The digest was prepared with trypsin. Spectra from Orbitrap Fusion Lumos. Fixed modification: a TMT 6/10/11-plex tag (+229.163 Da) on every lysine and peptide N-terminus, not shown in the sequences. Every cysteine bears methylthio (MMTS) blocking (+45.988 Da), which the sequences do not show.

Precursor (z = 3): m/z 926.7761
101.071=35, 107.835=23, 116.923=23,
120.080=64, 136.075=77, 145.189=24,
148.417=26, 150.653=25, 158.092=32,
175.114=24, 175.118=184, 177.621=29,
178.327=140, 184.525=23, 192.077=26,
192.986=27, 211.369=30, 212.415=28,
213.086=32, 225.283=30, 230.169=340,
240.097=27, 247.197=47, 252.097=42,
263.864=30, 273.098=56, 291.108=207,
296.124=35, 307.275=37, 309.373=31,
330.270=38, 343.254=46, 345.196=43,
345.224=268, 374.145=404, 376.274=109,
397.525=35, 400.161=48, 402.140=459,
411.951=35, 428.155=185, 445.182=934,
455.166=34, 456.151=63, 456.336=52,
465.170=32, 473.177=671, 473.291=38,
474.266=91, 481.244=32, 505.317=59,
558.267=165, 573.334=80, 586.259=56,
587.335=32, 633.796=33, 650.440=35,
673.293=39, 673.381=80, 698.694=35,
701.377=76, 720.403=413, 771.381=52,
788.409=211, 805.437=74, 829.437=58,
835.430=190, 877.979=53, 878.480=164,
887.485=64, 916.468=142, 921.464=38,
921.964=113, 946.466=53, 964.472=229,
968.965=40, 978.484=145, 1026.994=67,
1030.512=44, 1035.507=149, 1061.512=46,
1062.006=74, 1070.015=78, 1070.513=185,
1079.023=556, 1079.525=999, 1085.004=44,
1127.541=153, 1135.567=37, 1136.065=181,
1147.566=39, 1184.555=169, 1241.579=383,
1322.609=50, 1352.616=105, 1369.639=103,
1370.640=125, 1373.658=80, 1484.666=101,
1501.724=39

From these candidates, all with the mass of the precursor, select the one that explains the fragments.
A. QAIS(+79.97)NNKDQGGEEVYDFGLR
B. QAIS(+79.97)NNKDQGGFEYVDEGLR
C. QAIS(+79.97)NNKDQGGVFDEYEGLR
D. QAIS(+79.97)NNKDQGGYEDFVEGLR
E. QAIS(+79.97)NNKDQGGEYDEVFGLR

D - QAIS(+79.97)NNKDQGGYEDFVEGLR. The counts of b and y ions that match are 10 for A, 12 for B, 11 for C, 15 for D and 12 for E.

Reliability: good
Annotation: 101.071 is imm. Q; 120.080 is imm. F; 136.075 is imm. Y; 158.092 is y1-NH3; 175.118 is y1; 230.169 is intact tag; 345.224 is y3; 474.266 is y4; 573.334 is y5; 587.335 is internal NKD; 701.377 is internal NNKD; 720.403 is y6; 835.430 is y7; 921.464 is y14++; 946.466 is y8-H2O; 964.472 is y8; 978.484 is y15++; 1026.994 is y16-NH3++; 1035.507 is y16++; 1070.015 is y17-H3PO4++; 1070.513 is y17-H3PO4++ iso1; 1127.541 is y9; 1184.555 is y10; 1241.579 is y11; 1352.616 is y12-NH3; 1369.639 is y12; 1370.640 is y12 iso1; 1484.666 is y13